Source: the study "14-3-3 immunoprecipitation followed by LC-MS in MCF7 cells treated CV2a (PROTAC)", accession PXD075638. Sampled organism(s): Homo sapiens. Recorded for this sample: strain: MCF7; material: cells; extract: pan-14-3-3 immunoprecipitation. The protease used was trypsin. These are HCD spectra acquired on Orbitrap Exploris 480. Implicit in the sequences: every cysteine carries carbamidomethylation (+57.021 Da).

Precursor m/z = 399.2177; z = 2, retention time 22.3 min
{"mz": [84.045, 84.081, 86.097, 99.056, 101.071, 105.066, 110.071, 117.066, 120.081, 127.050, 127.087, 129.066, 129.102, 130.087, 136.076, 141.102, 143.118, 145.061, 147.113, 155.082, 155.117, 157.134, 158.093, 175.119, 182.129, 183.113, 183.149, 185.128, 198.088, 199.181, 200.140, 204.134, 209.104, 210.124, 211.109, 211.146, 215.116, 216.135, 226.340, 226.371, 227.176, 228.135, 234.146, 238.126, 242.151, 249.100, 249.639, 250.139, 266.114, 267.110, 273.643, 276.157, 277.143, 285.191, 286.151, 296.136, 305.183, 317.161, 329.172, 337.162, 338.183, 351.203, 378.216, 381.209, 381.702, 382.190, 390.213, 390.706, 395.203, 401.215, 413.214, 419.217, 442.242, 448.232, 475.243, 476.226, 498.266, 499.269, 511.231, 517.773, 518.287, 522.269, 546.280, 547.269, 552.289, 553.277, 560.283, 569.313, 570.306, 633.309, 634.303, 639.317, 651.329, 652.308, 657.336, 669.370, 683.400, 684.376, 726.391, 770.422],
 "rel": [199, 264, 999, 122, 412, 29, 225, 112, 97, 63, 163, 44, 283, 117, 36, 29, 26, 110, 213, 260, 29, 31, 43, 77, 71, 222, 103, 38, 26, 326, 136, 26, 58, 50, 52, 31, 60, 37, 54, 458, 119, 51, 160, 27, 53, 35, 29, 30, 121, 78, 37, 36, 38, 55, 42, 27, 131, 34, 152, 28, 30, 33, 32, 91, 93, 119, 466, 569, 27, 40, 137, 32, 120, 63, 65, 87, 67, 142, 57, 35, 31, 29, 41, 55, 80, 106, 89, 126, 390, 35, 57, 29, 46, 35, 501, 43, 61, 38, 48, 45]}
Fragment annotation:
mz,ion
147.11,y1
234.15,y2
305.18,y3
442.24,y4
570.31,y5
669.37,y6
228.14,b2
651.33,b6
129.10,y1-H2O
130.09,y1-NH3
216.14,y2-H2O
552.29,y5-H2O
553.28,y5-NH3
277.14,y5-NH3²⁺
210.12,b2-H2O
211.11,b2-NH3
338.18,b3-H2O
475.24,b4-H2O
476.23,b4-NH3
238.13,b4-H2O²⁺
546.28,b5-H2O
547.27,b5-NH3
273.64,b5-H2O²⁺
633.31,b6-H2O
634.30,b6-NH3
317.16,b6-H2O²⁺
101.07,a1
200.14,a2
390.21,prec-H2O²⁺
390.71,prec-NH3²⁺
296.14,HAS internal
337.16,QHA internal
84.05,immonium Q-NH3
84.08,immonium K-NH3
110.07,immonium H
Peptide call: QVQHASK - 0.99
PTMs: none
Elemental formula: C33H56N12O11
Calculated monoisotopic mass: 796.4192 Da
Bond coverage: 6 of 6
Neutral mass: 796.421 Da
Peptide ends: one end was not made by the enzyme
Stretches of unproven order: none